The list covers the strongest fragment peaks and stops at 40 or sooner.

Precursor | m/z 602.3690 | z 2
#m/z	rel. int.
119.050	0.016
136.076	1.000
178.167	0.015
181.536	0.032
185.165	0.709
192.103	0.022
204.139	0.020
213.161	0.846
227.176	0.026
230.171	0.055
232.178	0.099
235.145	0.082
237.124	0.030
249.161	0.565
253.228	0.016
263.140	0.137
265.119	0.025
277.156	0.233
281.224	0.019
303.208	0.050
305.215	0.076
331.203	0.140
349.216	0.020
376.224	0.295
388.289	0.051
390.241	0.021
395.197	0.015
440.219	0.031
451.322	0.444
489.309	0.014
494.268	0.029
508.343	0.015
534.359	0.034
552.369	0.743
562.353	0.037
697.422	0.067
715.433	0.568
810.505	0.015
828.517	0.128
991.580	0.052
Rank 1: IVYLYTK[TMTpro]
Confidence: 98%
Modified residues: a TMTpro tag on K7
Calculated mass: 1202.7236 Da
Bond coverage: 5 of 6
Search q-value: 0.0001
From protein: Large ribosomal subunit protein eL34 (Rpl34, Q9D1R9)
Protein positions: 30-36
Order not shown by the fragments: I1-V2
Interpreted peaks: imm(Y) 136.076, a2 185.165, b2 213.161, internal VY-CO 235.145, internal YT-CO 237.124, internal YL-CO 249.161, internal VY 263.140, internal YT 265.119, internal YL 277.156, whole tag 305.215, b3 376.224, internal YLY 440.219, y1 451.322, b4 489.309, y2-H2O 534.359, y2 552.369, y3-H2O 697.422, y3 715.433, y4-H2O 810.505, y4 828.517, y5 991.580

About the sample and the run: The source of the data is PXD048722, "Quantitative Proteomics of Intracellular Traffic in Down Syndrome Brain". Sample: Mus musculus. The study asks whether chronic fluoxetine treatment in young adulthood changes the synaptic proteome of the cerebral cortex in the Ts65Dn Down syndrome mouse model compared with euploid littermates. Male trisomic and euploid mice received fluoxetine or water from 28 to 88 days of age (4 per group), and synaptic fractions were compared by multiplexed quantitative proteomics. Conditions of this sample: strain: Ts65Dn x B6C3F1 offspring; material: cerebral cortex synaptic fraction; extract: Triton-insoluble synaptic fraction. The protease here was trypsin. Instrument: Orbitrap Fusion.